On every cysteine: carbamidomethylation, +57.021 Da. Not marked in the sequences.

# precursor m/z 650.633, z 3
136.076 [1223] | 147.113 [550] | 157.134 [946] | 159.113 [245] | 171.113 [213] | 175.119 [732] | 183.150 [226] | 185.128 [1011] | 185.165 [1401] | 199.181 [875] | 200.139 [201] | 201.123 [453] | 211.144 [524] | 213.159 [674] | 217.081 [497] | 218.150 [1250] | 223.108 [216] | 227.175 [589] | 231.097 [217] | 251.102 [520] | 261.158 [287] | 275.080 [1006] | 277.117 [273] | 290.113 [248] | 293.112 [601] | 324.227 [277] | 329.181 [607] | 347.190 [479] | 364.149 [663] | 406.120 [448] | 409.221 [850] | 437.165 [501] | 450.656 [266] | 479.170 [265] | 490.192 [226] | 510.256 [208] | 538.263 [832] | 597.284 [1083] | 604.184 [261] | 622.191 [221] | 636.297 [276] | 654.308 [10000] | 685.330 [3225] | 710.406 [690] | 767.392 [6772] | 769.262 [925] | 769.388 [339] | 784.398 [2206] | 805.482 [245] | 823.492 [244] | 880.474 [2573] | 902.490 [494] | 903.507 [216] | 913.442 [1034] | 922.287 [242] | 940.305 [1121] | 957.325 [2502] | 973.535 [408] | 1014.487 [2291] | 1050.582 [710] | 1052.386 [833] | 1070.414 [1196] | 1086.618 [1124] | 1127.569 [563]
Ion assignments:
- 136.08: imm. Y
- 147.11: y1
- 171.11: int GL
- 199.18: int LI-CO
- 200.14: y2-H2O
- 201.12: y2-NH3
- 217.08: int SE
- 218.15: y2
- 223.11: int SY-CO
- 227.18: int LI
- 251.10: int SY
- 275.08: b2
- 277.12: int EF
- 293.11: int YE
- 329.18: y3-H2O
- 347.19: y3
- 364.15: int SEF
- 406.12: b3
- 437.17: int GSYE
- 510.26: y4
- 597.28: y5
- 604.18: b5-H2O
- 622.19: b5
- 636.30: y6-H2O
- 654.31: y6
- 767.39: y7
- 769.26: b6
- 880.47: y8
- 940.31: b8-NH3
- 957.33: b8
- 1050.58: y10
- 1070.41: b9
Match: NCMSEFMGLILGSYEAK - 99%
Calculated monoisotopic mass: 1948.8733 Da
Bond coverage: 14 of 16
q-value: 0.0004
Precursor neutral mass: 1948.877 Da

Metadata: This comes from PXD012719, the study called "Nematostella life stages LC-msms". The sample was taken from Nematostella vectensis. Digestion of the proteins employed trypsin. What were the spectra measured on? Q Exactive. Multiply charged fragments may be listed at their singly charged m/z, since the data were charge-deconvoluted.